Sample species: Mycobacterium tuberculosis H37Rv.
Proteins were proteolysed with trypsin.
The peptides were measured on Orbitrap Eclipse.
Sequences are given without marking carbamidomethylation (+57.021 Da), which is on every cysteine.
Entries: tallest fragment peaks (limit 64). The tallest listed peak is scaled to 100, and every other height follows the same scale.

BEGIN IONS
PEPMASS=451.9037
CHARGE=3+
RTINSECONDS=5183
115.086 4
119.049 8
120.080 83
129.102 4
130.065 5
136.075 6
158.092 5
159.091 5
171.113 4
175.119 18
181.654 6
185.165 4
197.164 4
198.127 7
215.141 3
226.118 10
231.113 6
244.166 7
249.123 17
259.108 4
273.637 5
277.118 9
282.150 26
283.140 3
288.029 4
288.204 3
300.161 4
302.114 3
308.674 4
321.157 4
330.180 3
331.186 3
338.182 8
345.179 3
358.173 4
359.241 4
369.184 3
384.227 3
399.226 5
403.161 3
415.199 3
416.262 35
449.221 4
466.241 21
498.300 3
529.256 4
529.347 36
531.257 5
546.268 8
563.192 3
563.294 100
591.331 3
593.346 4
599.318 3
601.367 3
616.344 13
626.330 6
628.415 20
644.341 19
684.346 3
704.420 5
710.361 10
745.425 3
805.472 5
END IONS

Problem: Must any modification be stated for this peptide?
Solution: Negative.

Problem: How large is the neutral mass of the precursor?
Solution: The expression (m/z − 1.00728) × 3 evaluates to 1352.689 Da.

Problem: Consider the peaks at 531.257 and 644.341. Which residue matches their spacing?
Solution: Between the peaks lies a gap of 113.084, matching leucine or isoleucine (L/I), for which the residue mass is 113.084.

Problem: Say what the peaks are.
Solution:
mz,ion
175.119,y1 +R
338.182,y2 +Y
466.241,y3 +Q
563.294,y4 +P
282.150,y4 2+
710.361,y5 +F
345.179,b3 +KTD
531.257,b4 +W
644.341,b5 +L
158.092,y1-NH3
321.157,y2-NH3
546.268,y4-NH3
273.637,y4-NH3 2+
626.330,b5-H2O
616.344,a5
226.118,internal PQ
302.114,internal DW
403.161,internal TDW
415.199,internal DWL
120.080,imm. F
136.075,imm. Y
159.091,imm. W

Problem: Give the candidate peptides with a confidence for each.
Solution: KTDWLFPQYR
P(correct): 99%
Probably mixed in: EFVLGALR, 2+, precursor 452.77. Ions: b2 277.118, y2 288.204, y3 359.241, y4 416.262, y5 529.347, y6 628.415